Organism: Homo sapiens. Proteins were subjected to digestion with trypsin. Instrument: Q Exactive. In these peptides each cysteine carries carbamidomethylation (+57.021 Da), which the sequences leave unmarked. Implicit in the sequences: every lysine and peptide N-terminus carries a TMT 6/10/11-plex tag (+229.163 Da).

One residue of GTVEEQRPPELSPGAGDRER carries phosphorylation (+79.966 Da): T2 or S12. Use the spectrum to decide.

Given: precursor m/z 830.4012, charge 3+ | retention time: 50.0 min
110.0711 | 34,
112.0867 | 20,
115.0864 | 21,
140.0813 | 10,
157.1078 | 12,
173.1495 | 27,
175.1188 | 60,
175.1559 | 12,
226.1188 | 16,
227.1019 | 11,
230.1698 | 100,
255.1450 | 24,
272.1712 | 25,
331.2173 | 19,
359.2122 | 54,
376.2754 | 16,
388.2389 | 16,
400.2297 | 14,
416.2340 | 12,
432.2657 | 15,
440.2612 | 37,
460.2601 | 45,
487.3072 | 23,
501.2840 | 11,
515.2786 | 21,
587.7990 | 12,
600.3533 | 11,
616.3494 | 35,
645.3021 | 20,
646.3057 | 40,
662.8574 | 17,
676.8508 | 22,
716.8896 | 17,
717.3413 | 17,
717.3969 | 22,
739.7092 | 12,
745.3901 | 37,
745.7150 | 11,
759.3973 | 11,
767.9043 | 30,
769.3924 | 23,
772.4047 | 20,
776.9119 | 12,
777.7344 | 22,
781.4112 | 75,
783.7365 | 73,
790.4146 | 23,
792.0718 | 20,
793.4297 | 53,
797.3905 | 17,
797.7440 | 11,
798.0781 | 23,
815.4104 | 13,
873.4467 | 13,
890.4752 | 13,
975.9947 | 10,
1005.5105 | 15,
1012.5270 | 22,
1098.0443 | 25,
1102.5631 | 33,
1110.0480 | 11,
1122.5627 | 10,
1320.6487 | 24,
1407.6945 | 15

Ion(s) b3 at 487.3072, b4 at 616.3494 and b5 at 745.3901: match for S12, no match for T2. Localized to S12: GTVEEQRPPELS(+79.97)PGAGDRER.

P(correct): 98%
Matched peaks: imm R-NH3 = 112.0867, y1-H2O = 157.1078, y1 = 175.1188, internal PGA = 226.1188, cleaved tag = 230.1698, b2 = 388.2389, y3 = 460.2601, b3 = 487.3072, b7²⁺ = 515.2786, b4 = 616.3494, b10²⁺ = 676.8508, a5 = 717.3969, b5 = 745.3901, b12-H3PO4²⁺ = 767.9043, p-H3PO4³⁺ = 797.7440, p-H3PO4³⁺ isotope = 798.0781, b6 = 873.4467, b7-NH3 = 1012.5270